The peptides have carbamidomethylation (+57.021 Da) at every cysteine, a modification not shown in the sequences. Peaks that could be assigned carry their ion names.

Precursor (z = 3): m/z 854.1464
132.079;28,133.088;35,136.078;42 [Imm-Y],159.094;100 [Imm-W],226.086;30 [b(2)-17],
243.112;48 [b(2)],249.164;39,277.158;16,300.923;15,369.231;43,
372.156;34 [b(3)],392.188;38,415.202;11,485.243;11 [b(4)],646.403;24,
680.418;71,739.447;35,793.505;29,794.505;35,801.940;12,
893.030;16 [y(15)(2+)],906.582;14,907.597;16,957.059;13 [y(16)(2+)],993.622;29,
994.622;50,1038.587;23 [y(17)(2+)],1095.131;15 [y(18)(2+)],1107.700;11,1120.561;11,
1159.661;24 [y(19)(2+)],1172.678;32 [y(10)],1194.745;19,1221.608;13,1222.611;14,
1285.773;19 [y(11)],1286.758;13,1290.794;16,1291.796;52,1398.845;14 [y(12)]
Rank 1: NQELYQSWLLLSQQVNEVLKK (0.90)
Elemental formula: C116H186N30O35; Theoretical neutral mass: 2559.3697 Da; Share of listed intensity explained: 38%; Neutral mass: 2559.417 Da; Residues whose order the peaks leave open: N1-Q2, S7-L9, S12-K21
Further peaks fit a co-eluting peptide: LDWPSLSILPLTPPR, charge 2, m/z 853.00; its peaks: 369.231 y(3) | 415.202 b(3) | 680.418 y(6) | 793.505 y(7) | 993.622 y(9) | 1290.794 y(12)

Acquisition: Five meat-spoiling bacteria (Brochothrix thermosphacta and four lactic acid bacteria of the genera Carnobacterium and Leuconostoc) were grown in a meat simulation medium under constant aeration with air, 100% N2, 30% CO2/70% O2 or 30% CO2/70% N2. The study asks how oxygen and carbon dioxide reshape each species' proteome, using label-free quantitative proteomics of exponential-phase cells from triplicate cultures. Recorded for this sample: material: bacterial cells; medium: meat simulation medium; time: exponential growth phase. The protease used was trypsin. Fragmentation by HCD; spectra measured on Q Exactive HF-X.